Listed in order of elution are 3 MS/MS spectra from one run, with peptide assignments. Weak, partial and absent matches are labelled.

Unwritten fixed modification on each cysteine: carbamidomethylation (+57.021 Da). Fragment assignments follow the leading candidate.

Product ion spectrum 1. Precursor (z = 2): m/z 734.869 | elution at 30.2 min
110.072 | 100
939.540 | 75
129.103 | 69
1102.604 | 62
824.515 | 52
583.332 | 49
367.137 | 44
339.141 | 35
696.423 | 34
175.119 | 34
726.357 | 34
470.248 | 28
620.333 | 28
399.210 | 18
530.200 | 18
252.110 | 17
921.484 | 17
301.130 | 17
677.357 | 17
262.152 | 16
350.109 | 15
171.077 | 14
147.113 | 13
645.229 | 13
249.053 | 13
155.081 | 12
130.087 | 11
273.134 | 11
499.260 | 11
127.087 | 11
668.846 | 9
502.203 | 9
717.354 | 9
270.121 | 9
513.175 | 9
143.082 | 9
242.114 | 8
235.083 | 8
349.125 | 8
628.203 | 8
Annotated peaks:
175.12 y1+
262.15 y2+
399.21 y3+
470.25 y4+
583.33 y5+
696.42 y6+
824.52 y7+
939.54 y8+
1102.60 y9+
620.33 y10++
677.36 y11++
367.14 b3+
530.20 b4+
645.23 b5+
668.85 y11-NH3++
349.13 b3-H2O+
350.11 b3-NH3+
513.18 b4-NH3+
628.20 b5-NH3+
339.14 a3+
502.20 a4+
726.36 parent-NH3++
252.11 NH internal
273.13 HY-CO internal
301.13 HY internal
110.07 immonium H
Possible sequences:
1. N[Deamidated]NHYDKILAHSR [65%]
2. NN[Deamidated]HYDKILAHSR [30%]
Neutral mass: 1467.723 Da

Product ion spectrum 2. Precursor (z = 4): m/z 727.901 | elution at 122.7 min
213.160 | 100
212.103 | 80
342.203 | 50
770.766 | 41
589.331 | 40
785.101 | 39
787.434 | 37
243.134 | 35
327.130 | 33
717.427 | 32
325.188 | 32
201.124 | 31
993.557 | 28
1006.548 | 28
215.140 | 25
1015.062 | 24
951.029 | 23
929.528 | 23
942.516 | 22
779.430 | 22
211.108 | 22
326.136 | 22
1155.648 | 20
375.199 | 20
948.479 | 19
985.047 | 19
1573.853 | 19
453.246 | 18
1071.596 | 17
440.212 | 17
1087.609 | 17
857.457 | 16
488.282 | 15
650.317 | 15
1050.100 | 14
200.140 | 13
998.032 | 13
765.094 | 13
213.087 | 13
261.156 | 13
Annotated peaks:
261.16 y2+
375.20 y3+
488.28 y4+
589.33 y5+
717.43 y6+
1087.61 y9+
951.03 y16++
1015.06 y17++
1071.60 y18++
785.10 y20+++
213.16 b2+
342.20 b3+
857.46 y14-NH3++
942.52 y16-NH3++
1006.55 y17-NH3++
212.10 PN internal
213.09 DP internal
215.14 TL internal
243.13 LE internal
325.19 PNI internal
327.13 DPN internal
440.21 DPNI internal
453.25 PNIQ internal
Possible sequences:
1. VLEVDPNIQAVRTQ[Deamidated]EKEQIKTLNNK [75%]
2. VLEVDPNIQ[Deamidated]AVRTQEKEQIKTLNNK [15%]
3. VLEVDPNIQAVRTQEKEQ[Deamidated]IKTLNNK [10%]
Neutral mass: 2907.575 Da

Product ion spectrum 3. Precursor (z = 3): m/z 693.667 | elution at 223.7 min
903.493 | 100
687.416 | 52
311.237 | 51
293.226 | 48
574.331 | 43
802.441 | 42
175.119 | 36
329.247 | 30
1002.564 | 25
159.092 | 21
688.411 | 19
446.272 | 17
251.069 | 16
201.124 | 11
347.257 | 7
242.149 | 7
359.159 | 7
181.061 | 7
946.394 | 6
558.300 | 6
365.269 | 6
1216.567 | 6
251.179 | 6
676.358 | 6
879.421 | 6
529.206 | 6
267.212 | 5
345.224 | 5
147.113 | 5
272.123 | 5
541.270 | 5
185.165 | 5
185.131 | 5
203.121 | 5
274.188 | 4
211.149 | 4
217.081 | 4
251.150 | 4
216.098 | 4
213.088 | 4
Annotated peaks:
175.12 y1+
274.19 y2+
345.22 y3+
446.27 y4+
574.33 y5+
687.42 y6+
802.44 y7+
903.49 y8+
1002.56 y9+
558.30 y10-H2O++
201.12 VT internal
217.08 TD internal
242.15 IQ internal
Possible sequences:
1. [Acetyl]-VCQDCIQMVTDIQTAVR [90%]
Neutral mass: 2077.979 Da

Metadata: Taxon: Homo sapiens. The sample: material: colon mucosa biopsy; clinical group: rheumatoid arthritis, gastrointestinal healthy; method: label-free LC-MS/MS, Q Exactive Plus, positive DDA. The method of fragmentation was HCD.